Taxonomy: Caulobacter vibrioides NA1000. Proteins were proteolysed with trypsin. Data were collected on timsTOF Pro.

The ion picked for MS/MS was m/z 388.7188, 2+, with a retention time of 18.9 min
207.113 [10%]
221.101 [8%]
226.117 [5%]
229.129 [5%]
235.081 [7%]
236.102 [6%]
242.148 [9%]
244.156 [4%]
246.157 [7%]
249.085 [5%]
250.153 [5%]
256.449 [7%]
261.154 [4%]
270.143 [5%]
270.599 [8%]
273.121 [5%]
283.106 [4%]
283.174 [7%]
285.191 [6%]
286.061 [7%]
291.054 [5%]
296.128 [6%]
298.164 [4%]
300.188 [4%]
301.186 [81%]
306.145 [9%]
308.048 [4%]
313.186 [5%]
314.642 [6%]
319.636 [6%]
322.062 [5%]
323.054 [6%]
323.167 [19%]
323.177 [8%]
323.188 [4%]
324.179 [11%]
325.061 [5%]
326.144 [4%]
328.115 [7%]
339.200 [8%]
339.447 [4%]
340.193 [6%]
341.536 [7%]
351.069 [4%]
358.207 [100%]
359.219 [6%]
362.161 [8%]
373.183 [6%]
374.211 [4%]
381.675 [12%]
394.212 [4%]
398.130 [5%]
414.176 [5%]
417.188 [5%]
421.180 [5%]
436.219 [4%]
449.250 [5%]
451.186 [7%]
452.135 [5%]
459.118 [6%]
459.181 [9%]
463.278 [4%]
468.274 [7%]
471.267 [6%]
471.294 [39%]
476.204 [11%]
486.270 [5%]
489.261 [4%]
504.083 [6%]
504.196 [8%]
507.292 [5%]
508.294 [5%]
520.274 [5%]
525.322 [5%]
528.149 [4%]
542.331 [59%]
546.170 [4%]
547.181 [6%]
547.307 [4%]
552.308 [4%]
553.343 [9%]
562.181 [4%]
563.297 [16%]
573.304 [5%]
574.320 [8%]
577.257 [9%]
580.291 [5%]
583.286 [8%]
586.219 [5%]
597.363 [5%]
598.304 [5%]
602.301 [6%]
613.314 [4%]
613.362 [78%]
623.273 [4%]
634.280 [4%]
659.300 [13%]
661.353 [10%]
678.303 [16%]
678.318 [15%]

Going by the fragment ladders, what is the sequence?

Precursor record: m/z 388.7188 | charge 2+ | neutral mass 775.423 Da.

The y ladder begins at 19.018 (water plus a proton) and is read from the C-terminus:
y(n) 301.186: +282.168 = residues left unassigned
y(n) 358.207: +57.021 = G
y(n) 471.294: +113.087 = L/I
y(n) 542.331: +71.037 = A
y(n) 613.362: +71.031 = A
From the end of the y ladder to the whole peptide (MH+): 163.07 = Y

The b series is read from the N-terminus and starts from a proton (1.007):
b(n) 306.145: +305.138 = residues left unassigned
b(n) 573.304: +267.159 = residues left unassigned
MH+ less water exceeds the last b ion by 185.12, corresponding to maybe G + K; order not shown

b 573.304 plus y 301.186 differs from the neutral mass plus two protons by 97.05 = P

Partial sequence: YAALGP[gap 185.12]. L stands for leucine or isoleucine, which have the same mass.

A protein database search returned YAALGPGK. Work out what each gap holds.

GK accounts for the 185.12 gap (calc. 185.116).
Peptide mass: 775.423 Da (calculated).

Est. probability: 0.99
Assignments:
301.186 y3 +PGK
358.207 y4 +G
471.294 y5 +L
542.331 y6 +A
613.362 y7 +A
306.145 b3 +YAA
573.304 b6 +LGP
283.174 y3-18
207.113 a2
242.148 int(ALG)
313.186 int(AALG)
339.200 int(ALGP)